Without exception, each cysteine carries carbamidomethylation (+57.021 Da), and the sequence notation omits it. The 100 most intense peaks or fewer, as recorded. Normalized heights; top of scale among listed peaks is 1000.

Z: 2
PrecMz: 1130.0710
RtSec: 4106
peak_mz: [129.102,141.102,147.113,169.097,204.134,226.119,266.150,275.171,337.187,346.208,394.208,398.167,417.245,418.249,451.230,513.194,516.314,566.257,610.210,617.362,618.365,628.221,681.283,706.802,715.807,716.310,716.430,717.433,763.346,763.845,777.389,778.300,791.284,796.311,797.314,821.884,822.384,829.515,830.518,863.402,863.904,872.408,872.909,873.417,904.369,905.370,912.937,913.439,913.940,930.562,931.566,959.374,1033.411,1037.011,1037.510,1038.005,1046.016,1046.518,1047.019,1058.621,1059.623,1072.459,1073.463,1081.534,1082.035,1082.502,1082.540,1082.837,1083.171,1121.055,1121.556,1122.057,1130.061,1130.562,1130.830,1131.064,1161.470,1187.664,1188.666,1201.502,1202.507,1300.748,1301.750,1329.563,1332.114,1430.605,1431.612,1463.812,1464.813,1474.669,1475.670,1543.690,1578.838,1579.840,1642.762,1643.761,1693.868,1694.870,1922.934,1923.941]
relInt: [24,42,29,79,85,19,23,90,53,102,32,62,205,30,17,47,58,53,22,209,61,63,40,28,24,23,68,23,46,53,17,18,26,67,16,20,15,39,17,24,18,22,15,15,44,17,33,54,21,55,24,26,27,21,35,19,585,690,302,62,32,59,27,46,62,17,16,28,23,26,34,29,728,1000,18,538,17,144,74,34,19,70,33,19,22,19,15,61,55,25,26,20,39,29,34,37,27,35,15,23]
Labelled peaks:
1130.562 precursor++ isotope
1130.061 precursor++
1046.518 y21++ isotope
1046.016 y21++
1131.064 precursor++ 2nd isotope
1047.019 y21++ 2nd isotope
617.362 y7
417.245 y5
1187.664 y12
346.208 y4
275.171 y3
204.134 y2
169.097 b2
1188.666 y12 isotope
1300.748 y13
716.430 y8
796.311 b9
398.167 int PAGGD
1058.621 y11
1082.035 y22++ isotope
1463.812 y14
618.365 y7 isotope
1072.459 b11
516.314 y6
930.562 y10
1464.813 y14 isotope
566.257 b7
337.187 b4
513.194 int PAGGDD
1081.534 y22++
141.102 a2
681.283 b8
829.515 y9
1578.838 y15
1643.761 b16 isotope
1037.510 y21-NH3++
1694.870 y16 isotope
1201.502 b12
1121.556 precursor-H2O++ isotope
1642.762 b16
1301.750 y13 isotope
1059.623 y11 isotope
394.208 b5
418.249 y5 isotope
147.113 y1
1579.840 y15 isotope
1122.057 precursor-H2O++ 2nd isotope
1073.463 b11 isotope
1693.868 y16
959.374 b10
1121.055 precursor-H2O++
129.102 y1-H2O
931.566 y10 isotope
1923.941 y19 isotope
717.433 y8 isotope
266.150 b3
1037.011 y21-H2O++
1543.690 b15
1430.605 b14
1202.507 b12 isotope
1038.005 y21-NH3++ isotope
226.119 int PAG
1329.563 b13
778.300 b9-H2O
451.230 b6
830.518 y9 isotope
797.314 b9 isotope
1082.540 y22++ 2nd isotope
1922.934 y19
1431.612 b14 isotope
Putative IDs:
1) PAPAGGDDDYIEQTLVTVAAAGK [99%]
Formula: C98H155N25O36; Monoisotopic mass: 2258.1067 Da; Precursor error: +9.2 ppm; Cleavages seen: 22 of 22; Precursor neutral mass: 2258.127 Da; Residues the ladder does not order: none

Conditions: The sample was prepared from Homo sapiens. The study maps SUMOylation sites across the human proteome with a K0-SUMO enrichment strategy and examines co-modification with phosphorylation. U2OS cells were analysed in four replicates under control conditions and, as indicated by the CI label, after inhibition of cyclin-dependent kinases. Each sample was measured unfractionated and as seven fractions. Sample details: strain: U2OS; material: cells; extract: SUMO-modified peptides enriched; method: Q Exactive HF, fractionated; fraction: fraction 3. Fragmentation mode: HCD.